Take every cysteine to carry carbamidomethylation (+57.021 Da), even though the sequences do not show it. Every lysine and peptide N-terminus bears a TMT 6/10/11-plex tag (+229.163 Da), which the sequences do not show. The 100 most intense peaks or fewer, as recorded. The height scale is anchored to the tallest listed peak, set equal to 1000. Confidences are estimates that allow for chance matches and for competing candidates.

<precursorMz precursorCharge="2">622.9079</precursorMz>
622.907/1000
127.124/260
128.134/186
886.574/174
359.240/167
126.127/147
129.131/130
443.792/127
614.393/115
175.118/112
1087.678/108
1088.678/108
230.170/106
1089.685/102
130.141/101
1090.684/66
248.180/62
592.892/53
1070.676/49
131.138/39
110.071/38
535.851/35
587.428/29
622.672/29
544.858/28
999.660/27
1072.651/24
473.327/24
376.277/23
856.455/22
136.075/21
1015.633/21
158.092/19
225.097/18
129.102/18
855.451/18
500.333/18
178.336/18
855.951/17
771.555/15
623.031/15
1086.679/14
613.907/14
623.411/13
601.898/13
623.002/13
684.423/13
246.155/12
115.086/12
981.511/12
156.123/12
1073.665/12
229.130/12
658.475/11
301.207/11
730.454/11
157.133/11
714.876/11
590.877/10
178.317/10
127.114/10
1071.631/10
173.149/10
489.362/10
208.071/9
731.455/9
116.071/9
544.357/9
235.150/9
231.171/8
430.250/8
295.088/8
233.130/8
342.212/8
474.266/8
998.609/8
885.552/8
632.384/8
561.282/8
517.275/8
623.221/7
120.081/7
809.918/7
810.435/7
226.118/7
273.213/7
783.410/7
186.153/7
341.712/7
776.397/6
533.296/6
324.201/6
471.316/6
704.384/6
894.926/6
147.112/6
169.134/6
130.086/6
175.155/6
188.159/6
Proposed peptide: KALDLAR (uncertain); or KALDIAR (uncertain)
Neutral mass: 1243.801 Da
Assignments under the best match: 126.127 reporter ion; 127.124 reporter ion; 128.134 reporter ion; 129.131 reporter ion; 130.141 reporter ion; 131.138 reporter ion; 158.092 y1-17; 175.118 y1; 229.130 y2-17; 230.170 tag ion; 231.171 tag ion 13C; 246.155 y2; 342.212 y3-17; 359.240 y3; 443.792 b4^2; 474.266 y4; 500.333 b5^2; 535.851 b6^2; 587.428 b1; 613.907 parent-18^2; 614.393 parent-17^2; 622.907 parent^2; 771.555 b3; 886.574 b4; 999.660 b5

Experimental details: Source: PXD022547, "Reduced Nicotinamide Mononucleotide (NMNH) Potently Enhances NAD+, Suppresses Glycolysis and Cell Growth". Species sampled: Homo sapiens. Conditions of this sample: material: cultured cells. Proteins were digested with trypsin. Fragment spectra were generated by HCD and measured on Orbitrap Fusion Lumos.